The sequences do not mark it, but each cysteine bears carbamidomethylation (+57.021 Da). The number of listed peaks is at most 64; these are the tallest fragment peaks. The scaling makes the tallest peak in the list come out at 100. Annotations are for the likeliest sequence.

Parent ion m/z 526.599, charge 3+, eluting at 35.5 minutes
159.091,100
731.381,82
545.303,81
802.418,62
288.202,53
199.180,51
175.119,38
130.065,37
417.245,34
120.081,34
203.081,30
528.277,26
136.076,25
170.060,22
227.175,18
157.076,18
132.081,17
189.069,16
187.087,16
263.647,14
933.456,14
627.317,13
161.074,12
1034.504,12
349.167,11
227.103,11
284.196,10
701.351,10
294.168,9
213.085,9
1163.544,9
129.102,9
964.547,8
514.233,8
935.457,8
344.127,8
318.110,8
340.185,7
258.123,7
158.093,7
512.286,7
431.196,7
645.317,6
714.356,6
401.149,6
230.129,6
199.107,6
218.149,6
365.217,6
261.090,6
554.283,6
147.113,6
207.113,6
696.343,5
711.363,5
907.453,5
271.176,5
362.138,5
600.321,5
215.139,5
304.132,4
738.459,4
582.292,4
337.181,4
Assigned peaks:
175.119	y1
288.202	y2
417.245	y3
545.303	y4
731.381	y5
802.418	y6
933.456	y7
1034.504	y8
1163.544	y9
227.175	b2
284.196	b3
158.093	y1-NH3
271.176	y2-NH3
528.277	y4-NH3
714.356	y5-NH3
627.317	b6-H2O
199.180	a2
161.074	internal GM-CO
189.069	internal GM
230.129	internal AW-CO
258.123	internal AW
261.090	internal ME
304.132	internal TMA
318.110	internal GME
344.127	internal MET-H2O
362.138	internal MET
431.196	internal LGME
159.091	immonium W
Top hit: LLGMETMAWQEIR - 0.99
PTMs: none
Elemental formula: C69H112N18O20S2
Theoretical neutral mass: 1576.7742 Da
Bond coverage: 11 of 12
Protein match: Complement C2 (C2, P06681)
Location: 356-368
Taxon: Homo sapiens
Neutral mass: 1576.775 Da
Residues whose order the peaks leave open: none

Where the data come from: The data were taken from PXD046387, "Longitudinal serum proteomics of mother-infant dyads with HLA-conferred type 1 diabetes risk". Sample from Homo sapiens. The proteins underwent trypsin digestion. Tandem mass spectra were obtained on Q Exactive HF by means of HCD fragmentation.